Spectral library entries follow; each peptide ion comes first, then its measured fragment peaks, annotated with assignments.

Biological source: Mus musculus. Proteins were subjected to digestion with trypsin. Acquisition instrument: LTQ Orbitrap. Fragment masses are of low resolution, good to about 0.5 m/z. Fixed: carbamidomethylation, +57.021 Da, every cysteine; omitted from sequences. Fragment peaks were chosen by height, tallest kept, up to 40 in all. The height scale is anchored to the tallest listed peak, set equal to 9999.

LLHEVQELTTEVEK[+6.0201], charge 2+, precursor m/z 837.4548
346.40 [379] <b3-18>
364.31 [663] <b3>
493.39 [1009] <b4>
510.45 [356] <y4>
592.34 [1728] <b5>
611.32 [754] <y5>
706.50 [356]
712.54 [1295] <y6>
715.67 [788]
720.46 [886] <b6>
723.40 [506]
724.40 [9999] <y12^2>
725.14 [589]
781.11 [619] <y13^2>
784.63 [413]
801.56 [801]
818.70 [783]
819.84 [2885]
824.63 [405]
825.54 [1280] <y7>
827.74 [649]
828.50 [635]
849.34 [617] <b7>
901.80 [543]
902.73 [403]
954.53 [1462] <y8>
962.57 [1255] <b8>
1031.59 [426]
1063.49 [773] <b9>
1064.74 [655]
1065.59 [846] <y9-17>
1082.51 [2907] <y9>
1102.78 [828]
1146.57 [370] <b10-18>
1181.65 [2837] <y10>
1275.70 [610] <b11-18>
1293.63 [539]
1310.72 [2210] <y11>
1392.68 [710] <b12>
1521.91 [521] <b13>
Posterior probability: 0.99